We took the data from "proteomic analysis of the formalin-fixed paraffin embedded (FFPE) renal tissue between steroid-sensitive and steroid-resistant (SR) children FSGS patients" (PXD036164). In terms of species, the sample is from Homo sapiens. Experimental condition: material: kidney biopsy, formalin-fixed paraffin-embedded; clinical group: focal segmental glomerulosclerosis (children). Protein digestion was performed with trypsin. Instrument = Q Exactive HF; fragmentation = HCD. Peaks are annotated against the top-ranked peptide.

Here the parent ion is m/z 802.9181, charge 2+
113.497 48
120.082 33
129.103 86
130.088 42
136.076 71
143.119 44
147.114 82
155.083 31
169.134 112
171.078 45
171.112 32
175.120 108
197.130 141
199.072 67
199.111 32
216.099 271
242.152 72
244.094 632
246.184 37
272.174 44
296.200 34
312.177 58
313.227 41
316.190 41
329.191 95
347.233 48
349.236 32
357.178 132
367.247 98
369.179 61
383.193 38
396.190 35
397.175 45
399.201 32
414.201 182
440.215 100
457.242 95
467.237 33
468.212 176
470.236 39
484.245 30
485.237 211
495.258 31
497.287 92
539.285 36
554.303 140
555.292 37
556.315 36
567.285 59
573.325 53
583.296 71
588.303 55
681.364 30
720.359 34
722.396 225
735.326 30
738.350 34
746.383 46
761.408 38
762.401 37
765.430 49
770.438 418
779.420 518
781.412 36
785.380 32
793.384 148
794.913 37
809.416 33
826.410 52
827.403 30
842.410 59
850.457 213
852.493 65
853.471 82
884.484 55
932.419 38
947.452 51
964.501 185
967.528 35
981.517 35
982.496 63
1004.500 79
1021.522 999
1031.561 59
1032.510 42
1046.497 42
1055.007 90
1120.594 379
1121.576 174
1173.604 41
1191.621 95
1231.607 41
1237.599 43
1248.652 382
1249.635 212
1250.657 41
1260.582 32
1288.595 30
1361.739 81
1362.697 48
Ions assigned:
- imm. F, 120.082
- y1-H2O, 129.103
- y1-NH3, 130.088
- y1, 147.114
- a2, 216.099
- b2, 244.094
- b3, 357.178
- a4, 457.242
- b4-NH3, 468.212
- b4, 485.237
- y11 2+, 681.364
- y8, 964.501
- y9, 1120.594
- y10, 1248.652
- y11, 1361.739
Likeliest peptide: DQIQRM[Oxidation]NPPKFSK (moderate)